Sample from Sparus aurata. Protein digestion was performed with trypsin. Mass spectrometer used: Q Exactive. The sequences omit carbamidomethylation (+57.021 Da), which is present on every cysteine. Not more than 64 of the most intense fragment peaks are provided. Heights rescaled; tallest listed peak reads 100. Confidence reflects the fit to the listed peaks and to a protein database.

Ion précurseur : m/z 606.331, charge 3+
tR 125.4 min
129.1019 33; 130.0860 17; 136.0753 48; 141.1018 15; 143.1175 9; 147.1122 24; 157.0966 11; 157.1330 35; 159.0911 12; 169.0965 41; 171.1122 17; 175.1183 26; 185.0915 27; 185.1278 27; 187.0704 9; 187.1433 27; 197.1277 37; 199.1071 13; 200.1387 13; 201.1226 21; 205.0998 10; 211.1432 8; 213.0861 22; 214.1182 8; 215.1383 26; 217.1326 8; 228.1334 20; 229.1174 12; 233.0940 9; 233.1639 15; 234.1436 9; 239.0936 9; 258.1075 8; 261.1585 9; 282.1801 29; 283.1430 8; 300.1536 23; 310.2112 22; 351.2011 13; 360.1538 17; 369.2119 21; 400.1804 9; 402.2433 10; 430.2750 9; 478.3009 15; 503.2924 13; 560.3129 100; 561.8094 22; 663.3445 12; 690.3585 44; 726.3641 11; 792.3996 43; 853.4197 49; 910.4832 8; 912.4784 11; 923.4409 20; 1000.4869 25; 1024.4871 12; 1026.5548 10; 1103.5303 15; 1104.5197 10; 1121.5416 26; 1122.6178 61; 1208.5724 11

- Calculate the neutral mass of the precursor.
  Neutral mass = 3 × (m/z − 1.00728) = 1815.971 Da.

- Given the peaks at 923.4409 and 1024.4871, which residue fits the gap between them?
  The spacing of 101.0462 matches threonine (T), whose residue mass is 101.0477.

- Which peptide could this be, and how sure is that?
  ITLPALSPTMTMGTVQR
Estimated confidence: fairly high, 90%

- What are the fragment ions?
  y1	175.1183
a2	187.1433
b2-H2O	197.1277
b2	215.1383
internal LPA	282.1801
b3-H2O	310.2112
internal PALS	369.2119
y3	402.2433
b5-H2O	478.3009
y4	503.2924
y5	560.3129
y7	792.3996
y8	923.4409
y9	1024.4871
y10-H2O	1103.5303
y10-NH3	1104.5197
y10	1121.5416
y11	1208.5724

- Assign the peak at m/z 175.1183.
  m/z 175.1183 is labelled y1, which refers to the last residue (R), charge 1+.

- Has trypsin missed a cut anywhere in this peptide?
  None were missed.

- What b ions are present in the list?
  b2.

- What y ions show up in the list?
  y1, y3, y4, y5, y7, y8, y9, y10 and y11.